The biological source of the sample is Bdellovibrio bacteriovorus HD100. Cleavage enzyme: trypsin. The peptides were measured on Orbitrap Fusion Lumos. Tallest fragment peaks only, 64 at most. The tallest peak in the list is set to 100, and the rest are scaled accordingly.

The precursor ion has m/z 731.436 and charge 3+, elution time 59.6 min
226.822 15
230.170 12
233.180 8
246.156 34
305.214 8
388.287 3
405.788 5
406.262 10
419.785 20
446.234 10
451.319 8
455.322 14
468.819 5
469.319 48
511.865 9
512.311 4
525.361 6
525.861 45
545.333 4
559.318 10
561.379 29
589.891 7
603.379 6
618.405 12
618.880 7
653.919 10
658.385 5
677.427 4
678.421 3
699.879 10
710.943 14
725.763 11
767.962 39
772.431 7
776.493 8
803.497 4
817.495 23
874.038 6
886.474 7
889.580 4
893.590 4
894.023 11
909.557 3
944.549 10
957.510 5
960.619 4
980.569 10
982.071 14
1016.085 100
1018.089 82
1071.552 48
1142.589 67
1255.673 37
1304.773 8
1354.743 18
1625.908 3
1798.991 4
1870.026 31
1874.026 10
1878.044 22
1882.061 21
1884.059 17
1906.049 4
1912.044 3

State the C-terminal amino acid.
Arginine, symbol R.

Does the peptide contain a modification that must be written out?
Yes, modified as follows: a TMTpro tag on the N-terminus and a TMTpro tag on K2.

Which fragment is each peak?
y12 1142.59 | b3++ 469.32 | y11 1071.55 | b4++ 525.86 | b10++ 767.96 | y13 1255.67 | y2 246.16 | b5++ 561.38 | b11++ 817.50 | b2++ 419.79 | y14 1354.74 | b9++ 710.94 | b7++ 618.41 | y15++ 894.02 | prec-NH3+++ 725.76 | b8++ 653.92 | y5 559.32 | b1 406.26 | y4 446.23 | tag ion 305.21 | y7 772.43 | b6++ 589.89 | y8 886.47 | b12++ 874.04 | y6 658.39 | y9 957.51 | b13++ 909.56

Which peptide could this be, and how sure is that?
[TMTpro]-TK[TMTpro]VIAGGANNVLAEAR - 99%

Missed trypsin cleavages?
1: after K2.

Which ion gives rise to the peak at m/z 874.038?
The m/z 874.038 peak is b12++, meaning the first 12 residues (TKVIAGGANNVL), charge 2+.

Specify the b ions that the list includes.
b1, b2, b3, b4, b5, b6, b7, b8, b9, b10, b11, b12 and b13.